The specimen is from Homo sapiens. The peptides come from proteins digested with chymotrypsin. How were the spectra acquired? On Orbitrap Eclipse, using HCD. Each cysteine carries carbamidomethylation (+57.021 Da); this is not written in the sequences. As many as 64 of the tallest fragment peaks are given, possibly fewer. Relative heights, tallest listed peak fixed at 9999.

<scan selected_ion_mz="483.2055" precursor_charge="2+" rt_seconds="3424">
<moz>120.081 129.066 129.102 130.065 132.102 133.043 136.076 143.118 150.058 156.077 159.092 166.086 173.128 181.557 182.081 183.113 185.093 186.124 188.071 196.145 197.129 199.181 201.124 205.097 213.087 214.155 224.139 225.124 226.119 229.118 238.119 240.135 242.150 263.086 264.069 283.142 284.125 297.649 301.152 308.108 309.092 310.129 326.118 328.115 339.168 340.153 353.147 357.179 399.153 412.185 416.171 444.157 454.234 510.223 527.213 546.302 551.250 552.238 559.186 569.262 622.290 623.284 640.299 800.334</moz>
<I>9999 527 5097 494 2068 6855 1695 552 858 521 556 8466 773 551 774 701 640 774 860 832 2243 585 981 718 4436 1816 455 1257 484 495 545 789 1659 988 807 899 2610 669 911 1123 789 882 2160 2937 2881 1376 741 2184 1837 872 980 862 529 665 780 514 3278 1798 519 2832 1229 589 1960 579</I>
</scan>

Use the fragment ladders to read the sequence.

The 2+ precursor ion, m/z 483.2055, has neutral mass 964.396 Da.

From the N-terminus, the b series, with one proton (1.007) as its origin:
b2 242.150: +241.143 = a mass that would fit L/I + Q
b3 357.179: +115.029 = D
b4 454.234: +97.055 = P
b5 569.262: +115.028 = D
b6 640.299: +71.037 = A
b7 800.334: +160.035 = C(+57.02)
How far from the last b ion to MH+ minus water? 147.06 = F

That gives [gap 241.143]DPDACF; these steps do not settle the rest.

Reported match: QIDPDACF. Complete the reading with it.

241.143 = QI (calculated 241.143)
Peptide mass: 964.396 Da (calculated).

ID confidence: confident, 99%
Fragment assignments:
- 120.081: imm(F)
- 133.043: imm(C(cam))
- 166.086: y(1)
- 185.093: internal-DP-28
- 201.124: internal-ID-28
- 213.087: internal-DP
- 214.155: a(2)
- 224.139: b(2)-18
- 225.124: b(2)-17
- 229.118: internal-ID
- 242.150: b(2)
- 284.125: internal-PDA
- 308.108: y(2)-18
- 326.118: y(2)
- 328.115: internal-DPD
- 339.168: b(3)-18
- 340.153: b(3)-17
- 357.179: b(3)
- 399.153: internal-DPDA
- 444.157: internal-PDAC
- 454.234: b(4)
- 551.250: b(5)-18
- 552.238: b(5)-17
- 569.262: b(5)
- 622.290: b(6)-18
- 640.299: b(6)
- 800.334: b(7)